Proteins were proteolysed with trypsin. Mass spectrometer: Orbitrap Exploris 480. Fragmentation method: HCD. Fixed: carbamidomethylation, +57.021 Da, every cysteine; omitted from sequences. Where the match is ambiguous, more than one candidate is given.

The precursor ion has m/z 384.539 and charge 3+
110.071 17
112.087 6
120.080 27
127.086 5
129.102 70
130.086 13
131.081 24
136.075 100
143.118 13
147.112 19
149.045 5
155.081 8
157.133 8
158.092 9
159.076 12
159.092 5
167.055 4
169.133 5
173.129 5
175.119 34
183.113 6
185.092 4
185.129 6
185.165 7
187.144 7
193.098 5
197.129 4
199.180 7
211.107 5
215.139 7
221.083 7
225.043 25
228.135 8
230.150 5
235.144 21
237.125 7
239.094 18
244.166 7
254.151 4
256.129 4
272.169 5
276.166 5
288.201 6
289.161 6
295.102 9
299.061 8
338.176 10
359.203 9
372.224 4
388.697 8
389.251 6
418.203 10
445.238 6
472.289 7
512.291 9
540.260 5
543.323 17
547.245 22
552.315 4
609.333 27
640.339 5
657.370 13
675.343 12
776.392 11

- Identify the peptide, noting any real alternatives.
  YVLTKEEGGR, 99%

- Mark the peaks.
  136.075 imm(Y); 175.119 y1; 547.245 y5; 235.144 a2; 675.343 y6; 776.392 y7; 418.203 y4; 338.176 y6 2+; 158.092 y1-NH3; 388.697 y7 2+; 112.087 imm(R-NH3); 445.238 y8 2+; 289.161 y3

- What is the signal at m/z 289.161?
  The peak at m/z 289.161 comes from y3, that is, the last 3 residues (GGR), charge 1+.